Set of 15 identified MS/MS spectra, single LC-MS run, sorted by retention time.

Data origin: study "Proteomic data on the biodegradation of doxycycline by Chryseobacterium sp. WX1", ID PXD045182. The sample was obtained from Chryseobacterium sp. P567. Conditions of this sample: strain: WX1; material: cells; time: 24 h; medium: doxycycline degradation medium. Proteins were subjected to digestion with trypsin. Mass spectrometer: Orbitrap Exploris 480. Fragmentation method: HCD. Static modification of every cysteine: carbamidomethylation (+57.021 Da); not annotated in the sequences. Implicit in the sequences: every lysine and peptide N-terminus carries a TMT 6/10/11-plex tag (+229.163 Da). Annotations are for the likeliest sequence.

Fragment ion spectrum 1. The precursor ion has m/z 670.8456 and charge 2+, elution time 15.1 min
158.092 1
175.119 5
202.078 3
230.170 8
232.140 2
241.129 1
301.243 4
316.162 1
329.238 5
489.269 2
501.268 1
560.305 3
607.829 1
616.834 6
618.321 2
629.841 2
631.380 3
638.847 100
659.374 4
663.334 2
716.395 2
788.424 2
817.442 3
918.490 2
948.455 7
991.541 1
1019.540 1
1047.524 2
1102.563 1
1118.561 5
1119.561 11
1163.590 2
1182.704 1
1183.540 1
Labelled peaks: 175.119 is y1 +R | 329.238 is b1 +V | 489.269 is b2 +C | 560.305 is b3 +A | 659.374 is b4 +V | 716.395 is b5 +G | 817.442 is b6 +T | 918.490 is b7 +T | 1019.540 is b8 +T | 158.092 is y1-NH3 | 618.321 is y6-CH4SO | 788.424 is y8-CH4SO | 948.455 is y9-CH4SO | 301.243 is a1 | 631.380 is a4 | 991.541 is a8 | 638.847 is p-CH4SO 2+ | 230.170 is cleaved tag
Interpretation: VCAVGTTTM(+15.99)R
Confidence: secure, 99%
Matched intensity: 78% | Cleavages seen: 9 of 9

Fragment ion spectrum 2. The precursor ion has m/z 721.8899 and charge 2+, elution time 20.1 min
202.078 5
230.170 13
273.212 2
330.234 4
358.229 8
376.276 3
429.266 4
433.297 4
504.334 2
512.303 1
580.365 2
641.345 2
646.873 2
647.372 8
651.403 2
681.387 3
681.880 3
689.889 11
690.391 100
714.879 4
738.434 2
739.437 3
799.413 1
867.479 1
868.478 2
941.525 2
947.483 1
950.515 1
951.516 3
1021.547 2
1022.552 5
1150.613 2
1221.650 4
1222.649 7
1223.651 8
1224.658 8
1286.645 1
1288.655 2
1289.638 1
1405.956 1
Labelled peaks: 376.276 is y1 +K | 433.297 is y2 +G | 580.365 is y3 +F | 651.403 is y4 +A | 738.434 is y5 +S | 867.479 is y6 +E | 358.229 is b1 +Q | 429.266 is b2 +A | 950.515 is y7-CH4SO | 1021.547 is y8-CH4SO | 512.303 is b3-CH4SO | 641.345 is b4-CH4SO | 799.413 is b6-CH4SO | 330.234 is a1 | 689.889 is p-CH4SO 2+ | 230.170 is cleaved tag
Interpretation: QAM(+15.99)ESAFGK
Confidence: probable, 90%
Matched intensity: 26% | Cleavages seen: 8 of 8

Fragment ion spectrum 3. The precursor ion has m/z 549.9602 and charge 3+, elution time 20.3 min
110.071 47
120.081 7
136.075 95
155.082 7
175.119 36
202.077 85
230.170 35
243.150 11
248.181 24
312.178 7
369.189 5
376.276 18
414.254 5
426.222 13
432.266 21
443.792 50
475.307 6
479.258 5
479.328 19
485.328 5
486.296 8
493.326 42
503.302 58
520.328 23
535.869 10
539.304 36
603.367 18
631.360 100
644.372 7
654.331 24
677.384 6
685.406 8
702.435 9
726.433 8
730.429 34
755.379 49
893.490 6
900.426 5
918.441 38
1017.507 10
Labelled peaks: 175.119 is y1 +R | 312.178 is y2 +H | 426.222 is y3 +N | 539.304 is y4 +L | 654.331 is y5 +D | 755.379 is y6 +T | 918.441 is y7 +Y | 1017.507 is y8 +V | 432.266 is b2 +TT | 503.302 is b3 +A | 631.360 is b4 +Q | 730.429 is b5 +V | 893.490 is b6 +Y | 369.189 is y6-H2O 2+ | 900.426 is y7-H2O | 414.254 is b2-H2O | 475.307 is a3 | 603.367 is a4 | 702.435 is a5 | 110.071 is imm(H) | 136.075 is imm(Y) | 230.170 is cleaved tag
Interpretation: TTAQVYTDLNHR
Confidence: secure, 99%
Matched intensity: 66% | Cleavages seen: 10 of 11

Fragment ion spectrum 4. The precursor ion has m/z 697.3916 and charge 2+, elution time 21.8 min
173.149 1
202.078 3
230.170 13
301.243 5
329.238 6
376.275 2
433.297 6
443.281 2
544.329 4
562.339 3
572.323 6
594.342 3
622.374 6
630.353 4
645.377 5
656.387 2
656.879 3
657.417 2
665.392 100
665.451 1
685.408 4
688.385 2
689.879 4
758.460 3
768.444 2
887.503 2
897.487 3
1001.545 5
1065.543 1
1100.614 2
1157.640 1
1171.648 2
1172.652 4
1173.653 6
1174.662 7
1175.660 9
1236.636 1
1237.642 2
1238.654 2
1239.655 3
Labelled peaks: 376.275 is y1 +K | 433.297 is y2 +G | 562.339 is y3 +E | 1065.543 is y7 | 329.238 is b1 +V | 443.281 is b2 +N | 572.323 is b3 +E | 685.408 is b4 +L | 645.377 is y4-CH4SO | 758.460 is y5-CH4SO | 887.503 is y6-CH4SO | 1001.545 is y7-CH4SO | 768.444 is b5-CH4SO | 897.487 is b6-CH4SO | 301.243 is a1 | 544.329 is a3 | 657.417 is a4 | 665.392 is p-CH4SO 2+ | 688.385 is p-H2O 2+ | 230.170 is cleaved tag
Interpretation: VNELM(+15.99)EGK
Confidence: secure, 99%
Matched intensity: 73% | Cleavages seen: 7 of 7

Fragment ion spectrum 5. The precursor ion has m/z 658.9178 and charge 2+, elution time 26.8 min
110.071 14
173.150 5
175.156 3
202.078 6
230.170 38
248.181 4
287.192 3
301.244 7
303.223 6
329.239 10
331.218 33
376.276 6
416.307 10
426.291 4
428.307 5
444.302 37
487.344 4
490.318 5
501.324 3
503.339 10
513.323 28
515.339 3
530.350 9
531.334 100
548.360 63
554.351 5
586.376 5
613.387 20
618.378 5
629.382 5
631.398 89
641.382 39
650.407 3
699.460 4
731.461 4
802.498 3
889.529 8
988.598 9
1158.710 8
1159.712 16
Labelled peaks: 376.276 is y1 +K | 490.318 is y2 +N | 618.378 is y3 +Q | 731.461 is y4 +L | 802.498 is y5 +A | 889.529 is y6 +S | 988.598 is y7 +V | 329.239 is b1 +V | 428.307 is b2 +V | 515.339 is b3 +S | 586.376 is b4 +A | 699.460 is b5 +L | 301.244 is a1 | 487.344 is a3 | 650.407 is p-NH3 2+ | 230.170 is cleaved tag
Interpretation: VVSALQNK
Confidence: probable, 90%
Matched intensity: 19% | Cleavages seen: 7 of 7

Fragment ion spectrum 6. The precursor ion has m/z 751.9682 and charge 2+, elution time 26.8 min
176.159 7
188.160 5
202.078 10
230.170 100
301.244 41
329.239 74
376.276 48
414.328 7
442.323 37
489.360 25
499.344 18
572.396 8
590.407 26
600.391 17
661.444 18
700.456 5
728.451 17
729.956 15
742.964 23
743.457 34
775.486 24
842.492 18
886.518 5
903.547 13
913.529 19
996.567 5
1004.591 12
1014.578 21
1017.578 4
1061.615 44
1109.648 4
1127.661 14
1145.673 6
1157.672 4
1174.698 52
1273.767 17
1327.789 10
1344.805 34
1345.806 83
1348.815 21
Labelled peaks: 376.276 is y1 +K | 489.360 is y2 +L | 590.407 is y3 +T | 661.444 is y4 +A | 775.486 is y5 +N | 903.547 is y6 +Q | 1004.591 is y7 +T | 1061.615 is y8 +G | 1174.698 is y9 +L | 329.239 is b1 +V | 442.323 is b2 +L | 499.344 is b3 +G | 600.391 is b4 +T | 728.451 is b5 +Q | 842.492 is b6 +N | 913.529 is b7 +A | 1014.578 is b8 +T | 1127.661 is b9 +L | 572.396 is y3-H2O | 886.518 is y6-NH3 | 1157.672 is y9-NH3 | 996.567 is b8-H2O | 1109.648 is b9-H2O | 301.244 is a1 | 414.328 is a2 | 700.456 is a5 | 742.964 is p-H2O 2+ | 743.457 is p-NH3 2+ | 230.170 is cleaved tag
Interpretation: VLGTQNATLK
Confidence: secure, 99%
Matched intensity: 78% | Cleavages seen: 9 of 9

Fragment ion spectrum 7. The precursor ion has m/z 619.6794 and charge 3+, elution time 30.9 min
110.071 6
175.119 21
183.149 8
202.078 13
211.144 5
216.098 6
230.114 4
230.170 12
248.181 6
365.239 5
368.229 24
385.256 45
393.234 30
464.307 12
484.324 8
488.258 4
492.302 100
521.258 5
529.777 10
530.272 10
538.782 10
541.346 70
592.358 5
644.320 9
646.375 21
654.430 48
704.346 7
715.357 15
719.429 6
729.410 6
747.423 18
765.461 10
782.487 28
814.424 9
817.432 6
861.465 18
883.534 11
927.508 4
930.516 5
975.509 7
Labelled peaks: 175.119 is y1 +R | 704.346 is y5 | 817.432 is y6 +I | 930.516 is y7 +L | 530.272 is b3 +NEG | 644.320 is b4 +N | 715.357 is b5 +A | 814.424 is b6 +V | 927.508 is b7 +L | 110.071 is imm(H) | 230.170 is cleaved tag
Interpretation: NEGNAVLLITHYQR
Confidence: probable, 90%
Matched intensity: 16% | Cleavages seen: 8 of 13

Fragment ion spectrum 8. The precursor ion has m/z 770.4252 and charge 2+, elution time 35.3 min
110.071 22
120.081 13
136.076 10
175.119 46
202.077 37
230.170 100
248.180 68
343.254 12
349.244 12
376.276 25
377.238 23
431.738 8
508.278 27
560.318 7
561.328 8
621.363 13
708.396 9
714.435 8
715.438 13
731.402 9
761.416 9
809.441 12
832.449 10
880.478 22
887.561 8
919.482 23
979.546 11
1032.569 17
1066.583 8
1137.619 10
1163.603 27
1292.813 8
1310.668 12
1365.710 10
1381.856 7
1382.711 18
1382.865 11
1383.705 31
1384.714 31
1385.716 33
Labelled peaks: 175.119 is y1 +R | 731.402 is y7 | 832.449 is y8 +T | 919.482 is y9 +S | 1032.569 is y10 +L | 1163.603 is y11 +M | 377.238 is b1 +F | 508.278 is b2 +M | 621.363 is b3 +L | 708.396 is b4 +S | 809.441 is b5 +T | 880.478 is b6 +A | 979.546 is b7 +V | 1066.583 is b8 +S | 1137.619 is b9 +A | 349.244 is a1 | 761.416 is p-H2O 2+ | 120.081 is imm(F) | 230.170 is cleaved tag
Interpretation: FMLSTAVSAVER
Confidence: secure, 99%
Matched intensity: 51% | Cleavages seen: 10 of 11

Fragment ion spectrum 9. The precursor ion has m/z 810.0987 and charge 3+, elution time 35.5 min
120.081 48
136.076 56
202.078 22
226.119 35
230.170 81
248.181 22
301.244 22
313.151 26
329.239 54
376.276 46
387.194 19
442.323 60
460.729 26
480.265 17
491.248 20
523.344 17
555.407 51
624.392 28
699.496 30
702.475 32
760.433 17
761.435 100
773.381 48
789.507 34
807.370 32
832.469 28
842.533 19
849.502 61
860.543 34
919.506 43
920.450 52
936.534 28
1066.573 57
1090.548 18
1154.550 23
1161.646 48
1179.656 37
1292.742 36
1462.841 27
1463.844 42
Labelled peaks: 376.276 is y1 +K | 523.344 is y2 +F | 624.392 is y3 +T | 849.502 is y5 +PQ | 936.534 is y6 +S | 1161.646 is y8 +PQ | 491.248 is b2 +M(+15.99)N | 773.381 is b5 +PGQ | 920.450 is b6 +F | 1154.550 is b8 +YA | 832.469 is y5-NH3 | 919.506 is y6-NH3 | 1090.548 is b8-CH4SO | 313.151 is int. PQS | 120.081 is imm(F) | 136.076 is imm(Y) | 230.170 is cleaved tag
Interpretation: M(+15.99)NPGQFYALPQSPQTFK
Confidence: secure, 99%
Matched intensity: 45% | Cleavages seen: 10 of 16

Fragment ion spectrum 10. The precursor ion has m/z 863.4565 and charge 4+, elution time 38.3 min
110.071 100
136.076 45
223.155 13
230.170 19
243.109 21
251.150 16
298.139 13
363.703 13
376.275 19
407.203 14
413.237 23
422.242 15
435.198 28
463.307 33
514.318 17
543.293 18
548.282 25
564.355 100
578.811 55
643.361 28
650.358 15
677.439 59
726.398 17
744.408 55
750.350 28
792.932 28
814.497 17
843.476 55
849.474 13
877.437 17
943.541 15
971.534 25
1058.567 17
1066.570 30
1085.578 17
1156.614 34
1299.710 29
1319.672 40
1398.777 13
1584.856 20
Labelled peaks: 376.275 is y1 +K | 463.307 is y2 +S | 564.355 is y3 +T | 677.439 is y4 +L | 814.497 is y5 +H | 943.541 is y6 +E | 1058.567 is y7 +D | 1299.710 is y10 +GAI | 650.358 is y10 2+ | 1398.777 is y11 +V | 1584.856 is y12 +W | 792.932 is y12 2+ | 849.474 is y13 2+ +I | 1066.570 is y17 2+ | 514.318 is b3 +QGV | 643.361 is b4 +E | 744.408 is b5 +T | 843.476 is b6 +V | 971.534 is b7 +Q | 1085.578 is b8 +N | 1156.614 is b9 +A | 1319.672 is b10 +Y | 877.437 is b14 2+ | 223.155 is y2-H2O 2+ | 726.398 is b5-H2O | 243.109 is int. QN | 251.150 is int. HI | 298.139 is int. PEA | 435.198 is int. PEAH | 548.282 is int. PEAHI | 110.071 is imm(H) | 136.076 is imm(Y) | 230.170 is cleaved tag
Interpretation: QGVETVQNAYPEAHIWVGAIDEHLTSK
Confidence: secure, 99%
Matched intensity: 86% | Cleavages seen: 19 of 26

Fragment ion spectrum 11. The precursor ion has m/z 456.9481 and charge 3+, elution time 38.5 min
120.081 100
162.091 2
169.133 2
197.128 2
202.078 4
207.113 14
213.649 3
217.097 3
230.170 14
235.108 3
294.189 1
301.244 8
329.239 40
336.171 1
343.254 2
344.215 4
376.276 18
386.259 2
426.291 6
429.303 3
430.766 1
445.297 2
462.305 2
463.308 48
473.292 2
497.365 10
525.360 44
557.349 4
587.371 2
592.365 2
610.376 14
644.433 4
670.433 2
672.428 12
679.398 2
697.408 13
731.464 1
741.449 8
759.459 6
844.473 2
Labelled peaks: 376.276 is y1 +K | 463.308 is y2 +S | 610.376 is y3 +F | 697.408 is y4 +S | 844.473 is y5 +F | 329.239 is b1 +V | 426.291 is b2 +P | 525.360 is b3 +V | 672.428 is b4 +F | 759.459 is b5 +S | 445.297 is y2-H2O | 592.365 is y3-H2O | 679.398 is y4-H2O | 741.449 is b5-H2O | 301.244 is a1 | 497.365 is a3 | 644.433 is a4 | 731.464 is a5 | 169.133 is int. PV-CO | 197.128 is int. PV | 207.113 is int. FS-CO | 217.097 is int. FS-H2O | 235.108 is int. FS | 120.081 is imm(F) | 230.170 is cleaved tag
Interpretation: VPVFSFSK
Confidence: secure, 99%
Matched intensity: 92% | Cleavages seen: 7 of 7

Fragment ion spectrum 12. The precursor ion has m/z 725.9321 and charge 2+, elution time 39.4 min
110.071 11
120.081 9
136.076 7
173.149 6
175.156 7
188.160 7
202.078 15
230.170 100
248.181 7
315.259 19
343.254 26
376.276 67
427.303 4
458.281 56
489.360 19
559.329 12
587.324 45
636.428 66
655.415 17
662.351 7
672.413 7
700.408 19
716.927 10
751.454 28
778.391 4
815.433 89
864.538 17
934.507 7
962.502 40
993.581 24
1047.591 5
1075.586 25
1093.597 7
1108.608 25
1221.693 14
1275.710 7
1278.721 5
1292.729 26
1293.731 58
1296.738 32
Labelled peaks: 376.276 is y1 +K | 489.360 is y2 +I | 636.428 is y3 +F | 751.454 is y4 +D | 864.538 is y5 +I | 993.581 is y6 +E | 1108.608 is y7 +D | 343.254 is b1 +L | 458.281 is b2 +D | 587.324 is b3 +E | 700.408 is b4 +I | 815.433 is b5 +D | 962.502 is b6 +F | 1075.586 is b7 +I | 315.259 is a1 | 559.329 is a3 | 672.413 is a4 | 934.507 is a6 | 1047.591 is a7 | 716.927 is p-H2O 2+ | 120.081 is imm(F) | 230.170 is cleaved tag
Interpretation: LDEIDFIK
Confidence: secure, 99%
Matched intensity: 75% | Cleavages seen: 7 of 7

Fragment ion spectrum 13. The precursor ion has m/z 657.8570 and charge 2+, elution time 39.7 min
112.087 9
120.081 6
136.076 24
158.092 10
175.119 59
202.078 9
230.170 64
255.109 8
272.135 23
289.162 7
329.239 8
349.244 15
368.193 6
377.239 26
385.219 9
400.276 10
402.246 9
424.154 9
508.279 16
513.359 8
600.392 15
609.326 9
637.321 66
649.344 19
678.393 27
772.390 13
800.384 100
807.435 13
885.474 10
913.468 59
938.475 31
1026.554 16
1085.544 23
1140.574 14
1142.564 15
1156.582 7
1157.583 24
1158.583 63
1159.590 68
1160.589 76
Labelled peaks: 175.119 is y1 +R | 289.162 is y2 +N | 402.246 is y3 +L | 678.393 is y5 +YI | 807.435 is y6 +E | 938.475 is y7 +M | 377.239 is b1 +F | 508.279 is b2 +M | 637.321 is b3 +E | 800.384 is b4 +Y | 913.468 is b5 +I | 1026.554 is b6 +L | 158.092 is y1-NH3 | 272.135 is y2-NH3 | 385.219 is y3-NH3 | 349.244 is a1 | 609.326 is a3 | 772.390 is a4 | 885.474 is a5 | 649.344 is p-NH3 2+ | 424.154 is int. MEY | 112.087 is imm(R-NH3) | 120.081 is imm(F) | 136.076 is imm(Y) | 230.170 is cleaved tag
Interpretation: FMEYILNR
Confidence: secure, 99%
Matched intensity: 65% | Cleavages seen: 7 of 7

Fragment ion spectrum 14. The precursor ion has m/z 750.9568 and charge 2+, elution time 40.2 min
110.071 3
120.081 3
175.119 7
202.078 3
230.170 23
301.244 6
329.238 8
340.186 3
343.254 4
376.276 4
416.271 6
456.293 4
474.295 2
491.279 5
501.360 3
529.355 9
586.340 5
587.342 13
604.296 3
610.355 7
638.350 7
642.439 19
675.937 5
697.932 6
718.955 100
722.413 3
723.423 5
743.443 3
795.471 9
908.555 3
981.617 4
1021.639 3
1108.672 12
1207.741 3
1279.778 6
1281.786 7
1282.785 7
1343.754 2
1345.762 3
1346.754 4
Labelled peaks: 175.119 is y1 +R | 329.238 is b1 +V | 416.271 is b2 +S | 529.355 is b3 +I | 642.439 is b4 +I | 981.617 is b7 +PLE | 456.293 is y4-CH4SO | 795.471 is y7-CH4SO | 908.555 is y8-CH4SO | 1021.639 is y9-CH4SO | 1108.672 is y10-CH4SO | 301.244 is a1 | 501.360 is a3 | 718.955 is p-CH4SO 2+ | 230.170 is cleaved tag
Interpretation: VSIIPLEM(+15.99)VVR
Confidence: secure, 99%
Matched intensity: 66% | Cleavages seen: 6 of 10

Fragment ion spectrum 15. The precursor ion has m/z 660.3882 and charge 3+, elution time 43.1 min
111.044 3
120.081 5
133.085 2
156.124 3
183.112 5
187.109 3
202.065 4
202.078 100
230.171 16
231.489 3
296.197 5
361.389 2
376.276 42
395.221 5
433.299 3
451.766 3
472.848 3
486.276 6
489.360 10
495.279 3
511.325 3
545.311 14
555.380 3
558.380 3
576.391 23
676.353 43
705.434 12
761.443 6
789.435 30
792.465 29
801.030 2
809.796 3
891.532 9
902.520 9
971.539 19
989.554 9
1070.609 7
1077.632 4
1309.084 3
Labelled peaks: 376.276 is y1 +K | 489.360 is y2 +I | 576.391 is y3 +S | 705.434 is y4 +E | 792.465 is y5 +S | 891.532 is y6 +V | 1077.632 is y8 +SV | 545.311 is b3 +SID | 676.353 is b4 +M | 789.435 is b5 +I | 902.520 is b6 +L | 989.554 is b7 +S | 558.380 is y3-H2O | 971.539 is b7-H2O | 1070.609 is b8-H2O | 761.443 is a5 | 187.109 is int. SV | 230.171 is cleaved tag
Interpretation: SIDMILSVVSESIK
Confidence: secure, 99%
Matched intensity: 63% | Cleavages seen: 11 of 13